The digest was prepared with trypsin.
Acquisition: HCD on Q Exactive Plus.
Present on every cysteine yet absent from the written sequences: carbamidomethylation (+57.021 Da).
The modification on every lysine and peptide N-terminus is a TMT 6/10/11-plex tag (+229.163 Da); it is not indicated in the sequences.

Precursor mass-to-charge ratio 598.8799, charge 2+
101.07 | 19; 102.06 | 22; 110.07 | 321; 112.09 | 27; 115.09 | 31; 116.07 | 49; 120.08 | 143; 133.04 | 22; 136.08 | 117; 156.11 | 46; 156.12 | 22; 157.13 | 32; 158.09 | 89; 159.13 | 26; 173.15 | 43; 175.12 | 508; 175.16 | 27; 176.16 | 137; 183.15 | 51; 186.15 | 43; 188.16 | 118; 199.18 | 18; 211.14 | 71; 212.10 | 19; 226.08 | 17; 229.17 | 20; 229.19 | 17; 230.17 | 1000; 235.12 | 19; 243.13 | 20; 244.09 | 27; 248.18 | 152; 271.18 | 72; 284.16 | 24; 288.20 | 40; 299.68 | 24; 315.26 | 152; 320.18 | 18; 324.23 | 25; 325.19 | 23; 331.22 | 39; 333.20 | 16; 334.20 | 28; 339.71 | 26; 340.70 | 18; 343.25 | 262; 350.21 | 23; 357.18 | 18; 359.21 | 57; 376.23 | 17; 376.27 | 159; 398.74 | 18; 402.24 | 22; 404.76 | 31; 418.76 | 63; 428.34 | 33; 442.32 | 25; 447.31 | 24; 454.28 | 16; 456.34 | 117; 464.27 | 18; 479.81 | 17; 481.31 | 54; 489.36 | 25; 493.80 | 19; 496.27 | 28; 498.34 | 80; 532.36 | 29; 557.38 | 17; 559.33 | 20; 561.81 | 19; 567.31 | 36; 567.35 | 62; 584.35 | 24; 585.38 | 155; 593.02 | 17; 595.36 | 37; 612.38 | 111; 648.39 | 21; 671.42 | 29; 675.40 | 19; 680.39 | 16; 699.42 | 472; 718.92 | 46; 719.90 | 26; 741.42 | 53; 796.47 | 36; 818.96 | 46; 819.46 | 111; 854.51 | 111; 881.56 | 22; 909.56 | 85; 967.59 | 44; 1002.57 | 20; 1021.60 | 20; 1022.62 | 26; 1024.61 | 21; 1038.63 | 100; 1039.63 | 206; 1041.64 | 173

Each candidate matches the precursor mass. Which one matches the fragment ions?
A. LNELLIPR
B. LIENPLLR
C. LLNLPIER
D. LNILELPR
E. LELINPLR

LIENPLLR, choice B.

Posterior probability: 0.99
Annotated peaks: 230.17 -> whole tag; 175.12 -> y1; 699.42 -> b4; 343.25 -> b1; 585.38 -> b3; 315.26 -> a1; 456.34 -> b2; 854.51 -> y7; 612.38 -> y5; 158.09 -> y1-NH3; 909.56 -> b6; 498.34 -> y4; 271.18 -> y2-NH3; 481.31 -> y4-NH3; 741.42 -> y6; 288.20 -> y2; 595.36 -> y5-NH3; 796.47 -> b5; 428.34 -> a2; 671.42 -> a4; 112.09 -> Imm-R-NH3; 324.23 -> int. PLL; 325.19 -> int. NPL; 102.06 -> Imm-E; 881.56 -> a6; 357.18 -> int. IEN; 557.38 -> a3